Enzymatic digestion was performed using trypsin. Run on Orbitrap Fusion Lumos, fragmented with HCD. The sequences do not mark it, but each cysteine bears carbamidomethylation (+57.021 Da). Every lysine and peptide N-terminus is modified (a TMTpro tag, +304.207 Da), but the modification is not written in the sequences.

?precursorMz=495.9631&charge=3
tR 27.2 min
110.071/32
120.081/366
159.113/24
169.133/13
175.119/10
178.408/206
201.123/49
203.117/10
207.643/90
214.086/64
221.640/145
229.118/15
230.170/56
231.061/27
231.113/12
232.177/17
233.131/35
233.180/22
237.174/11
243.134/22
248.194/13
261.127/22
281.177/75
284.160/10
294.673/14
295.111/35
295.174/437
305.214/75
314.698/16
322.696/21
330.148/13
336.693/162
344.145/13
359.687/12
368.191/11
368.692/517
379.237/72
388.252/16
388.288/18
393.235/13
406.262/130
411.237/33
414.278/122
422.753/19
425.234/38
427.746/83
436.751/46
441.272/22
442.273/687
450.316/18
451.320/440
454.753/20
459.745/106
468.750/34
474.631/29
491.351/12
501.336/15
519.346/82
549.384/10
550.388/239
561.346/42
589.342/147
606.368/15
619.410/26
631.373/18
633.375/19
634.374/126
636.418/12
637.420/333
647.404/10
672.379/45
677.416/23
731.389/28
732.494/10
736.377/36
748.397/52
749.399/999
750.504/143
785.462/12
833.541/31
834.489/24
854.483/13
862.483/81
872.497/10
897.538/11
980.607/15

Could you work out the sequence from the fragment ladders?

With m/z 495.9631 and charge 3+, the precursor has a neutral mass of 1484.867 Da.

y-ion series, C-terminus onward, starting at 19.018 (water plus a proton):
y1 451.320: +432.302 = K(+304.21)
y2 550.388: +99.068 = V
y3 637.420: +87.032 = S
y4 750.504: +113.084 = L/I
y5 897.538: +147.034 = M(+15.99)
Gap from the last y ion to MH+: 588.34 = a gap that fits F + H, after taking off the terminal +304.21 (order open)

Series: b; read from: N-terminus; start: a proton (1.007):
b1 442.273: +441.266 = H with the terminal +304.21
b2 589.342: +147.069 = F
b3 736.377: +147.035 = M(+15.99)

The peptide HFM[Oxidation]LSVK is the match, with a theoretical mass of 1484.867 Da. The steps do not tell L from I, so the letters chosen there are not shown by the ladders.

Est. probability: 99%
Assigned peaks: y1 (451.320); y2 (550.388); y3 (637.420); y4 (750.504); y5 (897.538); b1 (442.273); b1(2+) (221.640); b2 (589.342); b2(2+) (295.174); b3 (736.377); b3(2+) (368.692); b4(2+) (425.234); b5(2+) (468.750); y3-18 (619.410); y4-18 (732.494); y5-64 (833.541); y6-64 (980.607); b3-64 (672.379); b3-18(2+) (359.687); b4-64 (785.462); b5-64 (872.497); b5-18(2+) (459.745); a1 (414.278); a2 (561.346); precursor-64(3+) (474.631); internal LS (201.123); internal M[Oxidation]L-28 (233.131); internal M[Oxidation]L (261.127); internal FM[Oxidation] (295.111); Imm-H (110.071); Imm-F (120.081); tag ion (305.214)